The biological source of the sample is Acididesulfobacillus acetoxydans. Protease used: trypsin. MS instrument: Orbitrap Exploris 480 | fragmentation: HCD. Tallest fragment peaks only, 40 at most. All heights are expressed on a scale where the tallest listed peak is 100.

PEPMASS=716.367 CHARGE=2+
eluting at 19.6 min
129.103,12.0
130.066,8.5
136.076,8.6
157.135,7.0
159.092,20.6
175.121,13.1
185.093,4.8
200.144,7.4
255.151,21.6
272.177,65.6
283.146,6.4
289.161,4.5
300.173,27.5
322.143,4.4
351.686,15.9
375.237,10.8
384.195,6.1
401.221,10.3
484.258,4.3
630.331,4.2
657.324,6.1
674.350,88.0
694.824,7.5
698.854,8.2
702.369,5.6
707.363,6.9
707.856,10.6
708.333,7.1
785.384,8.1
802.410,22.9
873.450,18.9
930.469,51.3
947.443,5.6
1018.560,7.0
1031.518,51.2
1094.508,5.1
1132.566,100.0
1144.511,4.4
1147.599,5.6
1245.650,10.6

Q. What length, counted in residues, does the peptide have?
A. Residues: 13.

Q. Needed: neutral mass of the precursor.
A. That works out to 1430.719 Da: (m/z − 1.00728) × 2.

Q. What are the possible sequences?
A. WLTTGAQPSDTVR
How sure: secure, 99%

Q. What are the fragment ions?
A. 1132.566 y11, 674.350 y6, 272.177 a2, 930.469 y9, 1031.518 y10, 300.173 b2, 802.410 y7, 159.092 immonium W, 873.450 y8, 175.121 y1, 375.237 y3, 707.856 parent-17(2+), 1245.650 y12, 401.221 b3, 785.384 y7-17, 707.363 parent-18(2+), 657.324 y6-17, 185.093 internal PS, 484.258 b4-18, 630.331 b6

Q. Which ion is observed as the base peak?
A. The ion observed at m/z 1132.566 is y11. It represents the last 11 residues (TTGAQPSDTVR), charge 1+.

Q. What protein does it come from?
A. Small ribosomal subunit protein bS16 (rpsP, A0A8S0Y430), residues 59 to 71.

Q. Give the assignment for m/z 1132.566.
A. The peak at m/z 1132.566 comes from y11, that is, the last 11 residues (TTGAQPSDTVR), charge 1+.